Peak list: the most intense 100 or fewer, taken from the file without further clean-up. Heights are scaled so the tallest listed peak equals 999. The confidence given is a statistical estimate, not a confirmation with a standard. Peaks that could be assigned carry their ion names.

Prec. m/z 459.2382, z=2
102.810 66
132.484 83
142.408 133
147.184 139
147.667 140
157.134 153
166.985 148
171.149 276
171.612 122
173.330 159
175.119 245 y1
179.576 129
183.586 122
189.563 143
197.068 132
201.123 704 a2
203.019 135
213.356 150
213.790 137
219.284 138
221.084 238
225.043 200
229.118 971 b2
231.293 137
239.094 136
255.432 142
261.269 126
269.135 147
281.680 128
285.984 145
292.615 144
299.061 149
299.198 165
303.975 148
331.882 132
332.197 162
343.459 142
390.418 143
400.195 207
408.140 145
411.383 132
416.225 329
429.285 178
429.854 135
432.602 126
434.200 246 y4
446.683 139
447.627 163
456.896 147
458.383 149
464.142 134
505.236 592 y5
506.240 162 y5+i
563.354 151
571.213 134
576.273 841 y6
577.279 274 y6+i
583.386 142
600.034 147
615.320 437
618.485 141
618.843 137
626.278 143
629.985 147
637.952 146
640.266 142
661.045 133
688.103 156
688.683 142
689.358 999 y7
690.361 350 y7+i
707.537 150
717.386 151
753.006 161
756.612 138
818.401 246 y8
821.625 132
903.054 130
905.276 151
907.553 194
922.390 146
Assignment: VELAASGDR
Confidence: firm
Molecular formula: C37H64N12O15
Precursor error: +0.5 ppm
Matched intensity: 34%
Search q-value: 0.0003
Protein: cysteine--tRNA ligase (CHLRE_03g169850v5, A0A2K3DWZ7)
Species: Chlamydomonas reinhardtii

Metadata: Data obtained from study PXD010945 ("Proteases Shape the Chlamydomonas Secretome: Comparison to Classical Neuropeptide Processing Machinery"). Species sampled: Chlamydomonas reinhardtii. Experimental condition: material: soluble secretome of mating gametes; extract: SDS-PAGE gel slice, tryptic digest. Digestion protease: trypsin. The data come from Orbitrap Fusion.